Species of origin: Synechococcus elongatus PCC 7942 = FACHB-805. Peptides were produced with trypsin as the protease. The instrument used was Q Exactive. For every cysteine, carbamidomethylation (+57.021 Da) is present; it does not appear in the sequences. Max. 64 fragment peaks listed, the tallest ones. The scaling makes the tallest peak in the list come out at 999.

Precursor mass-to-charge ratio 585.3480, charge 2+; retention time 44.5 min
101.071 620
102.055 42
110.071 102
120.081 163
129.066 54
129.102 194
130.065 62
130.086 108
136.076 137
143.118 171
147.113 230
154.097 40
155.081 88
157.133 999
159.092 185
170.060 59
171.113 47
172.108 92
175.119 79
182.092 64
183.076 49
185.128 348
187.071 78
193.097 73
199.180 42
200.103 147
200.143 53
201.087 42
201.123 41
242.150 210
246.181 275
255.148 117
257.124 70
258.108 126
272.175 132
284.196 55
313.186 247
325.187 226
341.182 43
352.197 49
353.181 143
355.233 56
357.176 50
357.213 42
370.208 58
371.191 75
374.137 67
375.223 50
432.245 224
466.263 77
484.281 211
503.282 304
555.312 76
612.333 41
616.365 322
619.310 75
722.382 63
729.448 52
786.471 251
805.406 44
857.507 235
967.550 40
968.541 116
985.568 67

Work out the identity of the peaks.
- 101.071: Q immonium
- 102.055: E immonium
- 129.066: int(AG)
- 129.102: y_1-18
- 130.086: y_1-17
- 143.118: int(GI-28)
- 147.113: y_1
- 157.133: a_2
- 171.113: int(GI)
- 172.108: int(QA-28)
- 185.128: b_2
- 187.071: int(GE)
- 200.103: int(QA)
- 242.150: int(IQ)
- 246.181: y_2
- 257.124: int(QAG)
- 258.108: int(AGE)
- 284.196: int(GIL)
- 313.186: b_3
- 355.233: int(AGIL)
- 357.176: int(AGEV)
- 357.213: y_3-18
- 370.208: int(IQAG)
- 371.191: int(LAGE)
- 375.223: y_3
- 432.245: y_4
- 484.281: y_10-18^2
- 503.282: y_5
- 616.365: y_6
- 729.448: y_7
- 786.471: y_8
- 857.507: y_9
- 967.550: y_10-18
- 968.541: y_10-17
- 985.568: y_10

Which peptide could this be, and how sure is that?
AIQAGILAGEVK
Est. probability: 99%

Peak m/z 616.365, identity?
Assignment for m/z 616.365: y_6, i.e. the last 6 residues (LAGEVK), charge 1+.

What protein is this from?
Chaperone protein dnaK3 (dnaK3, P50022), residues 371 to 382 (shared; other genes: 1).